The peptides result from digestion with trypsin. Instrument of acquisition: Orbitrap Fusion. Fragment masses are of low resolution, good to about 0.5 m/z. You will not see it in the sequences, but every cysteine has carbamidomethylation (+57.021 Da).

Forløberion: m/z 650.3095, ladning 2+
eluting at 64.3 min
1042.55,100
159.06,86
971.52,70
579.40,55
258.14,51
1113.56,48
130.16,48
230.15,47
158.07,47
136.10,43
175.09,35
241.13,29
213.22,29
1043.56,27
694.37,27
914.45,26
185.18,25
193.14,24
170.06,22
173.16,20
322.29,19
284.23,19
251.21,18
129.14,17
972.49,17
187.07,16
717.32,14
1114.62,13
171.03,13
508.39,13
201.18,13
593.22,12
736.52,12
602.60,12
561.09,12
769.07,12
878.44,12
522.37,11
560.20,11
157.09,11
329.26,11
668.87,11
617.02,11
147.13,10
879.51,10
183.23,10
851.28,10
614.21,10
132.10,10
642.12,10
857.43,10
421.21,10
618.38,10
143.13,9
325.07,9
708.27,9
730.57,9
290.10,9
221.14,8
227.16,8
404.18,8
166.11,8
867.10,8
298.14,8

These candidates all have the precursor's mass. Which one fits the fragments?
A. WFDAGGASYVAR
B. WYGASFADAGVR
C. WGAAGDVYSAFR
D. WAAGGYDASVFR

Best fit: D

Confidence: near certain
What each peak is: [(175.09, "y1"), (322.29, "y2"), (421.21, "y3"), (508.39, "y4"), (579.40, "y5"), (694.37, "y6"), (857.43, "y7"), (914.45, "y8"), (971.52, "y9"), (1042.55, "y10"), (1113.56, "y11"), (258.14, "b2"), (329.26, "b3"), (157.09, "y1-H2O"), (230.15, "a2"), (136.10, "immonium Y"), (972.49, "y9 iso1"), (1043.56, "y10 iso1"), (1114.62, "y11 iso1")]